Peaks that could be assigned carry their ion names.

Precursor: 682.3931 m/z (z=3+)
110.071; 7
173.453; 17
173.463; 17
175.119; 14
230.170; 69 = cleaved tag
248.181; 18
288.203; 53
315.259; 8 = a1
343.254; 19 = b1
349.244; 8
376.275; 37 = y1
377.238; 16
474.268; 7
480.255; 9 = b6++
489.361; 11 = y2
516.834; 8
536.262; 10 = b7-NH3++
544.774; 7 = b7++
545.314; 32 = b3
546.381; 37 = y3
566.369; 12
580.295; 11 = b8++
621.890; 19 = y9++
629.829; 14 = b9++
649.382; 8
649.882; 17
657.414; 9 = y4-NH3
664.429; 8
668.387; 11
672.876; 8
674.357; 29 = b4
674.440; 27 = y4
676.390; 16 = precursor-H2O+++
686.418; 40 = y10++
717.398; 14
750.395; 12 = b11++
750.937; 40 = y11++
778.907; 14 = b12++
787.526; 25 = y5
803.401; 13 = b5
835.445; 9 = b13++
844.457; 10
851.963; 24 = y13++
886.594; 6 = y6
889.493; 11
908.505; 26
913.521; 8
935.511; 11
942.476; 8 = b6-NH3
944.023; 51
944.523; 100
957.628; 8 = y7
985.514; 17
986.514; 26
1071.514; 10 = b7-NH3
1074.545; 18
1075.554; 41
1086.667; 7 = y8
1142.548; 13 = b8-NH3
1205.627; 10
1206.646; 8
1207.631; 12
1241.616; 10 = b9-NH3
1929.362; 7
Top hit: (+229.16)-LSDEEREAVLQGLK(+229.16) - near certain, 99%
Mods: a TMT 6/10/11-plex tag on the N-terminus and a TMT 6/10/11-plex tag on K14
Formula: C83[13C]8H155N21[15N]2O29
Monoisotopic mass: 2044.1570 Da
Share of listed intensity explained: 50%
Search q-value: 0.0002
Precursor neutral mass: 2044.157 Da

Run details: Biological source: Homo sapiens. Sample conditions: material: sperm from semen; clinical group: normal. The peptides result from digestion with trypsin. These are HCD spectra acquired on Orbitrap Fusion.